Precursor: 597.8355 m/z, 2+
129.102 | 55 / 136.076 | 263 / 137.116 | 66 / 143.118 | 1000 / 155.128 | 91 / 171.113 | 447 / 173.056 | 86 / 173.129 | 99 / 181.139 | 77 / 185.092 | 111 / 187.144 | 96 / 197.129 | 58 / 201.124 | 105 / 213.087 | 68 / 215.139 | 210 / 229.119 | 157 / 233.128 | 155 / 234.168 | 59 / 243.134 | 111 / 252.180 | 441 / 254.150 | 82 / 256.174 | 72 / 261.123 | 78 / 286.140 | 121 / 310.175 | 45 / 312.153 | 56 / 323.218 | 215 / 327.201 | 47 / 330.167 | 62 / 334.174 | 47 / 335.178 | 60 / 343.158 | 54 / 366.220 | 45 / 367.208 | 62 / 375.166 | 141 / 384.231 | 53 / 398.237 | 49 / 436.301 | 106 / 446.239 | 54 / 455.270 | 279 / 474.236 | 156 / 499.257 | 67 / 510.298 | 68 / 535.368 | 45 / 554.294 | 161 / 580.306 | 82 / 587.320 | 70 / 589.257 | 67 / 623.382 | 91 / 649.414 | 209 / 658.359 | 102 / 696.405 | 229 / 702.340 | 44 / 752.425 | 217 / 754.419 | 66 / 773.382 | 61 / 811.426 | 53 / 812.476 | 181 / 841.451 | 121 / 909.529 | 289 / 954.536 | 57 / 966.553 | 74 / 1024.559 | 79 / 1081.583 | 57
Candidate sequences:
* GLDPYNVLAPK[+8.0142], 0.99
Monoisotopic mass: 1193.6536 Da; Precursor error: +2.4 ppm; Bond coverage: 9 of 10; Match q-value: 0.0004; Protein's organism: Homo sapiens; Order taken from the database: G1-L2
Annotation: a2 at 143.118, b2 at 171.113, y2 at 252.180, y8 at 909.529, y8++ at 455.270, Imm-Y at 136.076, y3 at 323.218, y6 at 649.414, y7 at 812.476, int(LD) at 229.119, int(PYNV) at 474.236, int(PY-CO) at 233.128, int(PYN) at 375.166, b3 at 286.140, int(DP-CO) at 185.092, y4 at 436.301, int(LD-CO) at 201.124, int(PYNVLA) at 658.359, y1 at 155.128, y9 at 1024.559, int(PY) at 261.123, int(PYNVL) at 587.320, int(DP) at 213.087, y1-H2O at 137.116, y2-H2O at 234.168, int(NVLA) at 398.237, int(NVL) at 327.201, y5 at 535.368

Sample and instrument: Sample: Homo sapiens. Experimental condition: strain: HAP1; material: cells; dose: 5 µM; time: 4 hours; extract: diGly (ubiquitin remnant) peptide enrichment. Digestion enzyme: trypsin. The peptide ions were fragmented by HCD; the mass spectrometer was Q Exactive Plus.